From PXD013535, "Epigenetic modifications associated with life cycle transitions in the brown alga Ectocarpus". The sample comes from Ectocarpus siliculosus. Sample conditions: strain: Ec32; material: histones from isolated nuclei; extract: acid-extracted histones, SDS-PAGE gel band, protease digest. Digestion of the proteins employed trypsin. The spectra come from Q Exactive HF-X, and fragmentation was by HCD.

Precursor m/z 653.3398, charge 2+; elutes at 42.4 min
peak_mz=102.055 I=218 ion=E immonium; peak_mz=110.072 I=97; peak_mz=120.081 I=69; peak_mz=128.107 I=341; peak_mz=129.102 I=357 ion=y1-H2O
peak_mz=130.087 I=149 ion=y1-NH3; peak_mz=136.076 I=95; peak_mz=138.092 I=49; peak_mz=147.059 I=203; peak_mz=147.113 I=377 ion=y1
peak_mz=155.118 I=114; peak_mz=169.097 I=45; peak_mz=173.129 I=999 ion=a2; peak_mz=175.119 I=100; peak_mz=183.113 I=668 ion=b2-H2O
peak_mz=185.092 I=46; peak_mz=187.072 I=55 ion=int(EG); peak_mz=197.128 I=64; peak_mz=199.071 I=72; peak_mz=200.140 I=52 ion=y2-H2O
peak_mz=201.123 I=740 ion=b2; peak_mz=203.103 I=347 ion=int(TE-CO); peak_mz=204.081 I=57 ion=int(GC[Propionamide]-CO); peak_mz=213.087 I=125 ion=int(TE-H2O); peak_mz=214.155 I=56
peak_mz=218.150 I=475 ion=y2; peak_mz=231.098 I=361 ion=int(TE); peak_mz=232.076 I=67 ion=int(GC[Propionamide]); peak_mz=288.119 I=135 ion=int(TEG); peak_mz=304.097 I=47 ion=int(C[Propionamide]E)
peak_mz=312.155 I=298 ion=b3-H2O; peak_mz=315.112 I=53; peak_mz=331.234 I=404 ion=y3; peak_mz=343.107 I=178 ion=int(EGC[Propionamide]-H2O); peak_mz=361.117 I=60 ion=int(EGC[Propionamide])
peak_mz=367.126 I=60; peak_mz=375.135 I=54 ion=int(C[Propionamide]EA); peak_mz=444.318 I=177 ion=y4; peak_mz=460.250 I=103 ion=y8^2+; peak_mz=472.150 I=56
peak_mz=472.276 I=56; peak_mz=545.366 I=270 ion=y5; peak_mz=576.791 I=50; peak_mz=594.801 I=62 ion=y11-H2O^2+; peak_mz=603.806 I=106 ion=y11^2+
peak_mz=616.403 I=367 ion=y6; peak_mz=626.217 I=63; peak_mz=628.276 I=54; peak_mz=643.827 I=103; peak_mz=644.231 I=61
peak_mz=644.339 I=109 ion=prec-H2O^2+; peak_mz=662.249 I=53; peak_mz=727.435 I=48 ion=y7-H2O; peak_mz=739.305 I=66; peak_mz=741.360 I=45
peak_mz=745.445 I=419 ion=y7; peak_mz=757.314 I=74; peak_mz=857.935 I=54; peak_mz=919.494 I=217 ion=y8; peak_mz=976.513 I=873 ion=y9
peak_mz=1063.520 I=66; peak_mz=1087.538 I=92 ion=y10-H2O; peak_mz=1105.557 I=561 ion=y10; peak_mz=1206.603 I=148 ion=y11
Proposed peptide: VTEGC[Propionamide]EATILAK - highly likely
Share of listed intensity explained: 81%; Bond coverage: 11 of 11; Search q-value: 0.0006; Protein: Cysteine synthase (CYS, D7G5F6); Protein's organism: Ectocarpus siliculosus; Observed mass: 1304.665 Da